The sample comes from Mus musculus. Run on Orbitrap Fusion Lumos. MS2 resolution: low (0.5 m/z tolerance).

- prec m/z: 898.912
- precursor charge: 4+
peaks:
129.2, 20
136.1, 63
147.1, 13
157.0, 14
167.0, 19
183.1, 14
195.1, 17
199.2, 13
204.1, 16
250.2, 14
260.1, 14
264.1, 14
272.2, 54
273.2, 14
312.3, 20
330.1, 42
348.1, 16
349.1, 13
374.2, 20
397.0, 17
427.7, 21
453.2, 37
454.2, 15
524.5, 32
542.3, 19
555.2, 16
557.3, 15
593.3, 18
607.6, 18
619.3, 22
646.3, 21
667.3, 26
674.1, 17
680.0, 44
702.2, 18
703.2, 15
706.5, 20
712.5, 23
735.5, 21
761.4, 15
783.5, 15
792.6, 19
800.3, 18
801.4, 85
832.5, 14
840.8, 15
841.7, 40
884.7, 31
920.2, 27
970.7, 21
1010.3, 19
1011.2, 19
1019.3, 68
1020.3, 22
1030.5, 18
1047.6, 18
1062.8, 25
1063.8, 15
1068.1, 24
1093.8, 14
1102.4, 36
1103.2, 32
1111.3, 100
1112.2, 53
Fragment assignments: 272.2 [y_2 +PR], 1047.6 [y_10], 524.5 [y_10++], 884.7 [y_17++], 920.2 [y_18++ +A], 970.7 [y_19++ +T], 1019.3 [y_20++ +P], 680.0 [y_20+++], 1111.3 [y_22++ +PS], 157.0 [y_1-H2O], 1030.5 [y_10-NH3], 348.1 [b_3-H3PO4], 542.3 [b_5-H3PO4], 800.3 [b_7-H3PO4], 792.6 [y_7 or y_15++], 1062.8 [y_21++ or b_19++]
Best candidate: T(ph)PS(ph)PPEEPS(ph)PLPSPTASPNHTLAPASPAPVRPR
Estimated confidence: 0.70
Competing matches: TPS(ph)PPEEPS(ph)PLPS(ph)PTASPNHTLAPASPAPVRPR (0.20)
The doubt is over which residue is modified.
Protein: Amphiphysin (Amph, Q7TQF7); Position in protein: 260-292; Species: Mus musculus; Precursor neutral mass: 3591.619 Da